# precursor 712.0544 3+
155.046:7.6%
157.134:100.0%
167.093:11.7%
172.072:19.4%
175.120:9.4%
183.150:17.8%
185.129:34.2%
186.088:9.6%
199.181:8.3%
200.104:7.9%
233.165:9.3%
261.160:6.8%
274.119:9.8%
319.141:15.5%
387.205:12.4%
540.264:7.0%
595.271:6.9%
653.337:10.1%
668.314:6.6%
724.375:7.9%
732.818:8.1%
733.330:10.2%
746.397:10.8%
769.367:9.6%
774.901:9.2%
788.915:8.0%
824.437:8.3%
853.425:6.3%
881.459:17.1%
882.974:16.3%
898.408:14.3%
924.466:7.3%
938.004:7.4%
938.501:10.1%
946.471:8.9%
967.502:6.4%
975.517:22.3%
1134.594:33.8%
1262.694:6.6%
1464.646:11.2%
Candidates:
- AIGQGFAGGLKPLAEAH(cam)GVNIG [0.35]
- none of these [0.65]
Peak labels: a(2) = 157.13, b(2) = 185.13, y(11) = 1134.59, y(20)^2 = 975.52, y(18)^2 = 882.97, y(6) = 653.34, y(19)-NH3^2 = 938.50, int(GQ) = 186.09, y(7) = 724.38, y(19)-H2O^2 = 938.00, y(9) = 924.47, y(12) = 1262.69, y(8) = 853.43

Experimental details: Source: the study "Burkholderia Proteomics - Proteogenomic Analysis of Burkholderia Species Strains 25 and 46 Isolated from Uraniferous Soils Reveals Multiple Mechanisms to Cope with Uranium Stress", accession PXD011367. organism=Burkholderia sp. H5.7(2011). Recorded for this sample: strain: SRS-46; genome: SAMN08567954; material: cells; treatment: untreated (no uranium); dose: 0 µM uranium; time: 1 day; medium: 4 M medium with 0.04% yeast extract. Proteolysis was carried out with trypsin. Acquisition was done on Q Exactive.